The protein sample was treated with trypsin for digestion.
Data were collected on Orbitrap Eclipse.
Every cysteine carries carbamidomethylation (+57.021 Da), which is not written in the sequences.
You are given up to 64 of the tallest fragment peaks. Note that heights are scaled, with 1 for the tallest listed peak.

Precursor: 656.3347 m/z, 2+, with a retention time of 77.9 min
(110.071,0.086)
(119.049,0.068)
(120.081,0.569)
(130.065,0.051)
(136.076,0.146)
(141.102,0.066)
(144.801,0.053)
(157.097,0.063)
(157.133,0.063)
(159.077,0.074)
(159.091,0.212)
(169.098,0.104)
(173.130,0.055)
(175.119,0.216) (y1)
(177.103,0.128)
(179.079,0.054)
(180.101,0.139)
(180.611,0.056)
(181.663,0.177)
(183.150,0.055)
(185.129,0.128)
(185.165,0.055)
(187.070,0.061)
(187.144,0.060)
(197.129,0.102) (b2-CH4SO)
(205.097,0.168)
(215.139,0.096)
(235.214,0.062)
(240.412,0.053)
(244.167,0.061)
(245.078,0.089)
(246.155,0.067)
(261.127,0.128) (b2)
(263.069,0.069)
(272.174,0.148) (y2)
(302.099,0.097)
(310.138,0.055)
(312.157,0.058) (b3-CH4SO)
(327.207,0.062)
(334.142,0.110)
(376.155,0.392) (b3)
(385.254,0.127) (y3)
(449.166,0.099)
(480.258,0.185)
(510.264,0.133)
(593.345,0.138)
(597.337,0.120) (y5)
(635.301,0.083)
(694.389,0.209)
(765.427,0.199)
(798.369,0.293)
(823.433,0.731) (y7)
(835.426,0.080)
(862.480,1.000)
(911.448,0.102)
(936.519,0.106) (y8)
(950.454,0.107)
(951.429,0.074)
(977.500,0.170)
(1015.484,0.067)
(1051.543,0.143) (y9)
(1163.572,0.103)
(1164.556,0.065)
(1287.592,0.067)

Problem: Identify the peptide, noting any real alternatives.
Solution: LM[Oxidation]DLPEPDLPR
Confidence in the match: 99%

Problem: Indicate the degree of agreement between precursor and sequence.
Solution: m/z calculated: 656.3343. Resulting error: +0.6 ppm.